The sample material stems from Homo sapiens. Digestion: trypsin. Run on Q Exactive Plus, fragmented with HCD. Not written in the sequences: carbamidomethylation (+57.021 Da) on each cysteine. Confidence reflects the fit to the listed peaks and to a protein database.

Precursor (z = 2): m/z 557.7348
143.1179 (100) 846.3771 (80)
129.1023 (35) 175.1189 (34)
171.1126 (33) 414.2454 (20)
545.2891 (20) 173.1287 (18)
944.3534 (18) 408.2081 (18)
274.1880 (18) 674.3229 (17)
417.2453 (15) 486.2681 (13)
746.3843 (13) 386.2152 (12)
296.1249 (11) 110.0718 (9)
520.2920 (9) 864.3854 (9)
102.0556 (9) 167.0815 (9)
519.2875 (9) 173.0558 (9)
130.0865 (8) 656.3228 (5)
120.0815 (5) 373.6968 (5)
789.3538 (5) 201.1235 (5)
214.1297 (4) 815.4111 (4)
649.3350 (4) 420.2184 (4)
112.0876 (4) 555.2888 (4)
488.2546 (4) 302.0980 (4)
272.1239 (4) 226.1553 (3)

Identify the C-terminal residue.
Arginine, i.e. R.

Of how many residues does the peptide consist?
The peptide is 10 residues long.

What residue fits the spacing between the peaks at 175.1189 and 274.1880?
Delta = 99.0691; match: valine (V) (residue mass 99.0684).

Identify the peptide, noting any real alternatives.
* AVGDEMGT[Phospho]VR: very strong, 99%

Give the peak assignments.
| m/z | ion |
|---|---|
| 175.1189 | y1+ |
| 274.1880 | y2+ |
| 944.3534 | y8+ |
| 171.1126 | b2+ |
| 414.2454 | y4-H3PO4+ |
| 545.2891 | y5-H3PO4+ |
| 674.3229 | y6-H3PO4+ |
| 789.3538 | y7-H3PO4+ |
| 846.3771 | y8-H3PO4+ |
| 143.1179 | a2+ |
| 173.0558 | internal GD |
| 272.1239 | internal VGD |
| 302.0980 | internal GDE |
| 102.0556 | imm E |
| 112.0876 | imm R-NH3 |

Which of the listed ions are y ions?
y1, y2 and y8.

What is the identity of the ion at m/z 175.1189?
The peak at m/z 175.1189 is y1+: the last residue (R), charge 1+.

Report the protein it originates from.
Serine/threonine-protein kinase 4 (STK4, Q13043), residues 333 to 342.